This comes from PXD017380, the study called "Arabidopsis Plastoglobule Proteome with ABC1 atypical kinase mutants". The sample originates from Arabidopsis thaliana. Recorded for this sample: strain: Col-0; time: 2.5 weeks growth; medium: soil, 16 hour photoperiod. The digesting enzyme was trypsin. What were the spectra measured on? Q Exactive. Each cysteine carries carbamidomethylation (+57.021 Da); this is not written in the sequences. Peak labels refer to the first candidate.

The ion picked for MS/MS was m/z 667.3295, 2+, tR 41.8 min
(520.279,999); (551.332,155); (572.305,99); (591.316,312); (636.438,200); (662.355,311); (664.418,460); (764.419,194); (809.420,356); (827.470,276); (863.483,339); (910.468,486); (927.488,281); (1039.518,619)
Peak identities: 520.279 (y4), 591.316 (y5 +A), 662.355 (y6 +A), 809.420 (y7 +F), 910.468 (y8 +T), 1039.518 (y9 +E)
Suggested sequence: FFETFAAPFT[Formyl]K (0.85)
PTMs: formylation on T10
Theoretical neutral mass: 1332.6390 Da
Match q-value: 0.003
Order not fixed by the main ion series: P8-K11